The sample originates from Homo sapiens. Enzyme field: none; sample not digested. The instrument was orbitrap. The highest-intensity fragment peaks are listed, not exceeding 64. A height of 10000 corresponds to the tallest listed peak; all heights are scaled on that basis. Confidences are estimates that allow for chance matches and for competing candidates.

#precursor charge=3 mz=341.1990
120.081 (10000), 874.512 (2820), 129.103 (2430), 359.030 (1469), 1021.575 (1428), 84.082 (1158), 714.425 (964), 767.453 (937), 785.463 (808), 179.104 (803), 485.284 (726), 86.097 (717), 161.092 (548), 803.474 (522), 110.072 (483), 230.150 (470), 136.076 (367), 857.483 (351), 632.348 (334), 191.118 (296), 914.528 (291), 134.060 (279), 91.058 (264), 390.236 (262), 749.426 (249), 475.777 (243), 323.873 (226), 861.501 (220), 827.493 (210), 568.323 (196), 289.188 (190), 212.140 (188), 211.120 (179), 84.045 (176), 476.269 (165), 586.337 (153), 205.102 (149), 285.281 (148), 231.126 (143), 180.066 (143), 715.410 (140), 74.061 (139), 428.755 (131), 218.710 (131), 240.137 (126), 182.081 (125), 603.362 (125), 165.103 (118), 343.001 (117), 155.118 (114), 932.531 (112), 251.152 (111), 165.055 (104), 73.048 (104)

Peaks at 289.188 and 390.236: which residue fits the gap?
The match is threonine (T): gap 101.048, residue mass 101.048.

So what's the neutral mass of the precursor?
1020.575 Da, i.e. (m/z − 1.00728) × 3.

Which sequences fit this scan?
FAREKTKAA
Chance of being right: 99%
Alternative assignments: none found

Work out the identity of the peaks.
161.092 -> y2; 289.188 -> y3; 390.236 -> y4; 803.474 -> y7; 874.512 -> y8; 632.348 -> b5; 861.501 -> b7; 932.531 -> b8; 251.152 -> y5-NH3++; 785.463 -> y7-H2O; 857.483 -> y8-NH3; 428.755 -> y8-H2O++; 179.104 -> b3-H2O++; 914.528 -> b8-H2O; 191.118 -> a2; 1021.575 -> precursor; 212.140 -> KT-H2O internal; 230.150 -> KT internal; 485.284 -> AREK internal; 74.061 -> Imm-T; 84.045 -> Imm-E-H2O; 84.082 -> Imm-K-NH3; 120.081 -> Imm-F

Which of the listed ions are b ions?
b5, b7 and b8.

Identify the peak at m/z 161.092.
The peak at m/z 161.092 comes from y2, that is, the last 2 residues (AA), charge 1+.